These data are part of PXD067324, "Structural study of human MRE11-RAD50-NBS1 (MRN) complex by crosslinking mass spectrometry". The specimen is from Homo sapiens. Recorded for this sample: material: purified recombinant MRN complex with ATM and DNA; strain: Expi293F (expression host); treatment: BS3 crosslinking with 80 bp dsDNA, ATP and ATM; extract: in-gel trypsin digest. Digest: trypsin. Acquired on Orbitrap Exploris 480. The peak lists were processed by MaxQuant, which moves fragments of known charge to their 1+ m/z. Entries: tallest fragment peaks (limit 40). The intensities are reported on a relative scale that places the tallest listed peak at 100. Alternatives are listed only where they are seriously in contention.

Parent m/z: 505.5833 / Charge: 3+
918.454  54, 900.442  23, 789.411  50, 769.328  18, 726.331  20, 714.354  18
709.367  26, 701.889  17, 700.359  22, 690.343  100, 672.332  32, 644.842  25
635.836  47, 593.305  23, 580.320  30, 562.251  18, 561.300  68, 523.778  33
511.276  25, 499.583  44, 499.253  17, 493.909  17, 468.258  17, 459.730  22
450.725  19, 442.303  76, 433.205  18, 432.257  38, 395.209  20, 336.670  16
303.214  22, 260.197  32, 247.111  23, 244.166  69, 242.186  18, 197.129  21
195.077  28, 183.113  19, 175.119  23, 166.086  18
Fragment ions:
303.214: y2
432.257: y3
561.300: y4
690.343: y5
789.411: y6
395.209: y6²⁺
918.454: y7
459.730: y7²⁺
523.778: y8²⁺
580.320: y9²⁺
644.842: y10²⁺
709.367: y11²⁺
726.331: b6
672.332: y5-H2O
336.670: y5-H2O²⁺
900.442: y7-H2O
450.725: y7-H2O²⁺
635.836: y10-H2O²⁺
700.359: y11-H2O²⁺
499.583: p-H2O³⁺
242.186: int. LK
Ranked matches:
* N[Ammonia-loss]EELKEVEEERK: 90%
Modifications: ammonia loss on N1
Elemental formula: C63H103N17O26
Monoisotopic mass: 1513.7260 Da
Share of listed intensity explained: 59%
Cleavages seen: 10 of 11
From protein: DNA repair protein RAD50 (RAD50, Q92878)
Protein positions: 1028-1039